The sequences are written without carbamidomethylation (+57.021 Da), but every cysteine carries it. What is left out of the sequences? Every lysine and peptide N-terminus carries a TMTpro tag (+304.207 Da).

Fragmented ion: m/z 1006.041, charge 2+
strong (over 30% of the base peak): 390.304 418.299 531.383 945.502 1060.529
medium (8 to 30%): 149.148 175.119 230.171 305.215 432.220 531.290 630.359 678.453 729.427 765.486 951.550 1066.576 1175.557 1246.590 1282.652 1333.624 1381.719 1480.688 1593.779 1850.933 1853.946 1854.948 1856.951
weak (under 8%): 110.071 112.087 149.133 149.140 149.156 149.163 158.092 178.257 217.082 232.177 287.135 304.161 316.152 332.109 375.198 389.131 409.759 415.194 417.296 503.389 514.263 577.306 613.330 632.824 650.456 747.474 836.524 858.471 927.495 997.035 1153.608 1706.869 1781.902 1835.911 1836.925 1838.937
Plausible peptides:
  LLFSADDSEVVVGAER, 0.99
Mods: only the fixed ones
Formula: C82[13C]7H144N20[15N]2O30
Calculated monoisotopic mass: 2010.0594 Da
Backbone bonds with an ion: 15 of 15
Observed mass: 2010.067 Da
Matched peaks:
| m/z | ion |
|---|---|
| 175.119 | y1 |
| 304.161 | y2 |
| 375.198 | y3 |
| 432.220 | y4 |
| 531.290 | y5 |
| 630.359 | y6 |
| 729.427 | y7 |
| 858.471 | y8 |
| 945.502 | y9 |
| 1060.529 | y10 |
| 1175.557 | y11 |
| 1246.590 | y12 |
| 1333.624 | y13 |
| 1480.688 | y14 |
| 1593.779 | y15 |
| 418.299 | b1 |
| 531.383 | b2 |
| 678.453 | b3 |
| 765.486 | b4 |
| 836.524 | b5 |
| 951.550 | b6 |
| 1066.576 | b7 |
| 1153.608 | b8 |
| 1282.652 | b9 |
| 1381.719 | b10 |
| 158.092 | y1-17 |
| 287.135 | y2-17 |
| 415.194 | y4-17 |
| 514.263 | y5-17 |
| 613.330 | y6-17 |
| 927.495 | y9-18 |
| 747.474 | b4-18 |
| 390.304 | a1 |
| 503.389 | a2 |
| 650.456 | a3 |
| 997.035 | parent-18^2 |
| 217.082 | int. SE |
| 316.152 | int. SEV |
| 332.109 | int. DSE |
| 389.131 | int. SADD |
| 112.087 | imm(R-17) |
| 305.215 | intact tag |

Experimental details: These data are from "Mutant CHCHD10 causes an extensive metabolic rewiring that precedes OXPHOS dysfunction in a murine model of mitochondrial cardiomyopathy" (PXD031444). The biological material was derived from Mus musculus. The sample: material: heart. For digestion, trypsin was used. The peptide ions were fragmented by HCD; the mass spectrometer was Orbitrap Fusion Lumos.